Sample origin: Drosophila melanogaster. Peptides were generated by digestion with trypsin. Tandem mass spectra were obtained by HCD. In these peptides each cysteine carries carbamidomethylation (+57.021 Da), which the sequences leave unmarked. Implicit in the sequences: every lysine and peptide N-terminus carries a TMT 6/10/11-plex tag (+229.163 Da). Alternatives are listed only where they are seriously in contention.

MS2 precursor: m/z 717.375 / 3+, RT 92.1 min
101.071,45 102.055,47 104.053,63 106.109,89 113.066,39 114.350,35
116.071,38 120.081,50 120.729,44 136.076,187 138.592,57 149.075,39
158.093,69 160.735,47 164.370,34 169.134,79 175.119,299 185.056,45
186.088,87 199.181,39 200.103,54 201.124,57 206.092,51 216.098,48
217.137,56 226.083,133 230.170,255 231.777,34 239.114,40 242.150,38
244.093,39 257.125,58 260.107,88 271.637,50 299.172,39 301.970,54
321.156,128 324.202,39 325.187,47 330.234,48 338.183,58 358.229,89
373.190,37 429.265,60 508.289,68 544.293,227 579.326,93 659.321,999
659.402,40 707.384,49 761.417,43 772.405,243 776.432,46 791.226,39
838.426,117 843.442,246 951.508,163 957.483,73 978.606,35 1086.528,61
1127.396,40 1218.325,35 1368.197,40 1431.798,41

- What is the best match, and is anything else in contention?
  QADDIANEIIMQAGLYR (confidence 99%)

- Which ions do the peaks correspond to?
  imm. Q (101.071) | imm. E (102.055) | imm. M (104.053) | imm. Y (136.076) | y1-NH3 (158.093) | y1 (175.119) | internal AN (186.088) | internal QA (200.103) | internal NE-CO (216.098) | internal NE-H2O (226.083) | whole tag (230.170) | internal AGL (242.150) | internal NE (244.093) | internal QAG (257.125) | internal MQ (260.107) | internal IAN (299.172) | y2-NH3 (321.156) | a1 (330.234) | y2 (338.183) | b1 (358.229) | internal IMQ (373.190) | b2 (429.265) | y4 (508.289) | b3 (544.293) | y5 (579.326) | b4 (659.321) | y6 (707.384) | b5 (772.405) | y7 (838.426) | b6 (843.442) | y8 (951.508) | b7 (957.483) | b8 (1086.528)